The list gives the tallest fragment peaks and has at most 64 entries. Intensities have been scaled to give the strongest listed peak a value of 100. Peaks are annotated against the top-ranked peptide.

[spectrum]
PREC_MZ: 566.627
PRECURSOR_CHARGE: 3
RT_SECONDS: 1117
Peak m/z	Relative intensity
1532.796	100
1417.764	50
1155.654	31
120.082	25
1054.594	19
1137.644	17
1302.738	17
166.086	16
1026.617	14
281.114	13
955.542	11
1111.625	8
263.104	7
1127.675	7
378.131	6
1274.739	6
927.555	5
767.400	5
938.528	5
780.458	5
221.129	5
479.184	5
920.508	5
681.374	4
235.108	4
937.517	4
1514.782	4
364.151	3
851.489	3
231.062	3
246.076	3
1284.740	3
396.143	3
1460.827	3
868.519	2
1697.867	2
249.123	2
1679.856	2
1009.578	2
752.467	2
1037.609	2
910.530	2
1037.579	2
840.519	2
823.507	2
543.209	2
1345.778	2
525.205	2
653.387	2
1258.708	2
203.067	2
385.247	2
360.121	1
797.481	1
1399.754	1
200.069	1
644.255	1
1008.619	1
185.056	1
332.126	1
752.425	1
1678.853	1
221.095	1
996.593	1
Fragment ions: b15 at 1532.796; b14 at 1417.764; b12 at 1155.654; imm(F) at 120.082; b11 at 1054.594; b12-H2O at 1137.644; b13 at 1302.738; y1 at 166.086; a11 at 1026.617; y2 at 281.114; b10 at 955.542; y2-H2O at 263.104; a12 at 1127.675; y3-H2O at 378.131; a13 at 1274.739; a10 at 927.555; b10-NH3 at 938.528; b8-NH3 at 780.458; TF-CO internal at 221.129; b7-NH3 at 681.374; b10-H2O at 937.517; b15-H2O at 1514.782; TFD internal at 364.151; b9-NH3 at 851.489; DD internal at 231.062; b13-H2O at 1284.740; y3 at 396.143; b9 at 868.519; precursor at 1697.867; TF internal at 249.123; b11-NH3 at 1037.579; a9 at 840.519; y4 at 543.209; y4-H2O at 525.205; DD-CO internal at 203.067; b8 at 797.481; b14-H2O at 1399.754; y5 at 644.255
Match: ASRVRGAVASVTFDDF (confidence 99%)
Mods: none; Molecular formula: C74H116N22O24; Intensity explained: 87%; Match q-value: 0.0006; Source protein: Major vault protein (MVP, Q14764); Organism: Homo sapiens; Stretches of unproven order: A1-V8

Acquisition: The sample derives from Homo sapiens. Recorded for this sample: run type: fraction series; strain: IHW09090; material: HLA-homozygous B lymphoblastoid cells; medium: RPMI with 15% fetal bovine serum and sodium pyruvate; extract: HLA-DQ-bound peptides (SPVL3 antibody affinity eluate); fraction: RP-HPLC fraction 22. There was no protease digestion in this experiment. The instrument used was TripleTOF 5600.